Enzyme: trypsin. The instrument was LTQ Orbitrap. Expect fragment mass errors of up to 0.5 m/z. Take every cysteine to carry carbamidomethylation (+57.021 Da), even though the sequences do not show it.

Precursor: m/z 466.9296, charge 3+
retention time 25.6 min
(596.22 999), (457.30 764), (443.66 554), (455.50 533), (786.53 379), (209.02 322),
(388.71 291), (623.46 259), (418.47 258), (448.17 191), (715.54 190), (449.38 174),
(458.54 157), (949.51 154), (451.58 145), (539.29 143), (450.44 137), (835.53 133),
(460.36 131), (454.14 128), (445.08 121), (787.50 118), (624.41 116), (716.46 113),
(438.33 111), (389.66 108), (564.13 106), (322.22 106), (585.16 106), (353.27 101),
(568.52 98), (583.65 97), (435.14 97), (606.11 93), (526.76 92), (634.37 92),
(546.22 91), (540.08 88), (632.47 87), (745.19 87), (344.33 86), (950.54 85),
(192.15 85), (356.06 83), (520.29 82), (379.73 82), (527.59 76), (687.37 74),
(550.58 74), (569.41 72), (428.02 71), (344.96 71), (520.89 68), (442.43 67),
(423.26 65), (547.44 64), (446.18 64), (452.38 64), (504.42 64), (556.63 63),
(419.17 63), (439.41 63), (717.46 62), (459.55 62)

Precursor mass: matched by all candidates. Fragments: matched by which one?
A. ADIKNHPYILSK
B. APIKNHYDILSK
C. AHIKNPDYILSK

C
Counting the matched b and y ions gives 7 for A, 4 for B and 14 for C.

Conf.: 99%
What each peak is: 596.22 y10++ | 443.66 y11+++ | 209.02 b2+ | 388.71 b7++ | 623.46 y5+ | 418.47 y7++ | 949.51 y8+ | 539.29 y9++ | 835.53 y7+ | 460.36 y4+ | 624.41 y5+ isotope | 322.22 b3+ | 583.65 b10++ | 526.76 b9++ | 950.54 y8+ isotope | 379.73 b7-H2O++ | 442.43 y4-H2O+